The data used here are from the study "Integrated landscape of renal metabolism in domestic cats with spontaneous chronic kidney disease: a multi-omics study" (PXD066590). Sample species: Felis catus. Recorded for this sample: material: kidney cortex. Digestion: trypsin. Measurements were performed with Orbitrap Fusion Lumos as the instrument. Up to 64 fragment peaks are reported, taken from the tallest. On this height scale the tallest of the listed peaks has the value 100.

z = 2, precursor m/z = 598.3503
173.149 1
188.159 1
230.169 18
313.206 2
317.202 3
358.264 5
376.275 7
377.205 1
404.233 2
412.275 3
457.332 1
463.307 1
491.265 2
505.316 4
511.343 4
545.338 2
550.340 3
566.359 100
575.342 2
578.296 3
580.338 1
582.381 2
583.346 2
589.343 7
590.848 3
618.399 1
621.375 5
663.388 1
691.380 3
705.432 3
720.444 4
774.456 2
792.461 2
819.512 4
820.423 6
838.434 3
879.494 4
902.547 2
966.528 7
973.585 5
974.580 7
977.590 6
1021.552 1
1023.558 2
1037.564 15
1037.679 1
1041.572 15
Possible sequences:
1. (+229.16)-SSSLSEK(+229.16), probability 75%
2. (+229.16)-SSSSLEK(+229.16), probability 25%
The order of two neighbouring residues is in doubt.
Fragment annotation, taking the likeliest candidate: 230.169 is intact tag, 317.202 is b1, 358.264 is y1-H2O, 376.275 is y1, 404.233 is b2, 491.265 is b3, 505.316 is y2, 589.343 is precursor-H2O(2+), 663.388 is a5, 691.380 is b5, 705.432 is y4, 774.456 is y5-H2O, 792.461 is y5, 820.423 is b6, 879.494 is y6
Probable co-eluting peptide: (+229.16)-M(+15.99)VVASSK(+229.16), charge 2, m/z 598.36; its peaks: 463.307 is y2, 550.340 is y3, 575.342 is b3, 621.375 is y4, 720.444 is y5, 819.512 is y6